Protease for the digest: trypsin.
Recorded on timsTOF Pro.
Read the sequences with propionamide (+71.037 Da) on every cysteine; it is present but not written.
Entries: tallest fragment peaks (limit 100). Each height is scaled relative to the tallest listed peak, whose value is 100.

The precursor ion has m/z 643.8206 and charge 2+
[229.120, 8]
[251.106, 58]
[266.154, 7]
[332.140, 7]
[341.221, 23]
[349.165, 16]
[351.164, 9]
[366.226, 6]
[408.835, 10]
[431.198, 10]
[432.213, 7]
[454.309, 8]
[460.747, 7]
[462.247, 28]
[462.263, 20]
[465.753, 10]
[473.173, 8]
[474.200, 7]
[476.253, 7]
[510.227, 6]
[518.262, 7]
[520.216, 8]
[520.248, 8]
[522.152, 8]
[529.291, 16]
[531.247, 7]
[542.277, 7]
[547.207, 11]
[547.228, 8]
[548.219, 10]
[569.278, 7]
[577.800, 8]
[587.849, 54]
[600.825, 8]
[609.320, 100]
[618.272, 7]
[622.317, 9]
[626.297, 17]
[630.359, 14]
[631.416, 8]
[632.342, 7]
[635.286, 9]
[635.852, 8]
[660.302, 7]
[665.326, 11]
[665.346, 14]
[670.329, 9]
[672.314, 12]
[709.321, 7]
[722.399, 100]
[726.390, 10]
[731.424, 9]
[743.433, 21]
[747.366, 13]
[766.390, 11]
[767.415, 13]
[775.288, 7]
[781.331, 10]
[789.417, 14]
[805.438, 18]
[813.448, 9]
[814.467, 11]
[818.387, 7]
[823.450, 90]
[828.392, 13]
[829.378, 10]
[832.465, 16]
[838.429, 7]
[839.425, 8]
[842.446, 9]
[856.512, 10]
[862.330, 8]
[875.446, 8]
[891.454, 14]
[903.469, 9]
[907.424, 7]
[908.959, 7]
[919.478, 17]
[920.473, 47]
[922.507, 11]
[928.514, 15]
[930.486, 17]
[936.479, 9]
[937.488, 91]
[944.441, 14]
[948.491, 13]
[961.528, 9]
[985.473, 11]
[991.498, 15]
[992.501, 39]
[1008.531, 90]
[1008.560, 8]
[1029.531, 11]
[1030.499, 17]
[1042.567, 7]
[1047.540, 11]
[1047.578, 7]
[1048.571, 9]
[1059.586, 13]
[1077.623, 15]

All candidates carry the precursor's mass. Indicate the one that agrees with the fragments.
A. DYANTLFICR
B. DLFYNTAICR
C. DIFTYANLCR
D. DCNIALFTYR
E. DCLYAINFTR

A, i.e. DYANTLFICR.

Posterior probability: 0.99
Interpreted peaks:
349.165  y2
462.247  y3
609.320  y4
722.399  y5
823.450  y6
937.488  y7
1008.531  y8
332.140  y2-NH3
805.438  y6-H2O
919.478  y7-H2O
920.473  y7-NH3
991.498  y8-NH3
547.207  b5-H2O
660.302  b6-H2O
251.106  a2
476.253  NTLF internal